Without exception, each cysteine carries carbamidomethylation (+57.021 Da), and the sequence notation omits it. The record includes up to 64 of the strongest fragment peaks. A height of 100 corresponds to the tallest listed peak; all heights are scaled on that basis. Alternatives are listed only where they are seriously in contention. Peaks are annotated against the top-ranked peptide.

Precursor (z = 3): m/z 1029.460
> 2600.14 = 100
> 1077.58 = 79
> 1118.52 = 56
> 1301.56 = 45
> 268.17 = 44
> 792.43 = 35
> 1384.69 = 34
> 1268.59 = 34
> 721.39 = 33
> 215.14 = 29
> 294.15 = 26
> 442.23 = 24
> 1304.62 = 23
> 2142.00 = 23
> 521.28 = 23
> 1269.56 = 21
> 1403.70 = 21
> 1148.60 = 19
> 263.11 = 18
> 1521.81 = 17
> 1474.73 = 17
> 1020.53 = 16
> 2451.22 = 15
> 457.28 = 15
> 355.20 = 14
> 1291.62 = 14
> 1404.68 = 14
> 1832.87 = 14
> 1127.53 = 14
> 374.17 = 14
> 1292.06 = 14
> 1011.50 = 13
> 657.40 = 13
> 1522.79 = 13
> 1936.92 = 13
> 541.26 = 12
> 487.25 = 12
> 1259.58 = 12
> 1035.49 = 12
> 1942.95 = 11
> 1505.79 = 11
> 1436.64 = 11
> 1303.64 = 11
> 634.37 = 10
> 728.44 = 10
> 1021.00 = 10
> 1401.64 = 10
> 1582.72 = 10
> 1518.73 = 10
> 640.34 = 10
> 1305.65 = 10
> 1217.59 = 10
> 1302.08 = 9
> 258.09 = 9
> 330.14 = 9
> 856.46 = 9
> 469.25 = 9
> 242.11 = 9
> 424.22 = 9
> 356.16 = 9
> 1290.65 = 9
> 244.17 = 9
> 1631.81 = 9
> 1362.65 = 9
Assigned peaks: 294.15 (y2 +M(ox)K), 521.28 (y4 +NL), 634.37 (y5 +L), 721.39 (y6 +S), 792.43 (y7 +A), 1582.72 (y14), 1832.87 (y16 +HL), 2600.14 (y22), 1436.64 (y25++ +ASN), 215.14 (b2 +IT), 487.25 (b5 +ASN), 457.28 (y4-CH4SO), 657.40 (y6-CH4SO), 728.44 (y7-CH4SO), 1403.70 (y13-CH4SO), 1518.73 (y14-CH4SO), 1631.81 (y15-CH4SO), 1292.06 (y22-NH3++), 268.17 (b3-H2O), 355.20 (b4-H2O), 469.25 (b5-H2O), 374.17 (int TASN)
ID: ITASNPCSEYMHLDNSSCNLASLNLM(ox)K
P(correct): 90%
Modifications: oxidation on M26
Matched intensity: 39%
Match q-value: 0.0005
Protein: Vitamin B12-dependent ribonucleotide reductase (nrdJ, A0ABY3YX39)
Residues: 360-386
Taxon: Streptomyces rimosus
Stretches of unproven order: I1-T2, A3-N5, P6-M11, H12-L13, D14-L20, N24-L25, M26-K27

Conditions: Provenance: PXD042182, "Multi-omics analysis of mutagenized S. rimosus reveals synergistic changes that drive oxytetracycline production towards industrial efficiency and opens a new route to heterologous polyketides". Source organism: Streptomyces rimosus subsp. rimosus. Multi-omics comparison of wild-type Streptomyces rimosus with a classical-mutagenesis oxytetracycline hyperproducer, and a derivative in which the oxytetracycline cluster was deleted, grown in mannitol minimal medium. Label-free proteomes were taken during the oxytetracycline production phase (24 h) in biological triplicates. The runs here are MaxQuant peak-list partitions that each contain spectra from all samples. Sample conditions: material: cells. Protease used: trypsin. The mass spectrometer was Q Exactive HF. Fragment peaks have been charge-reduced to 1+ wherever their charge could be determined.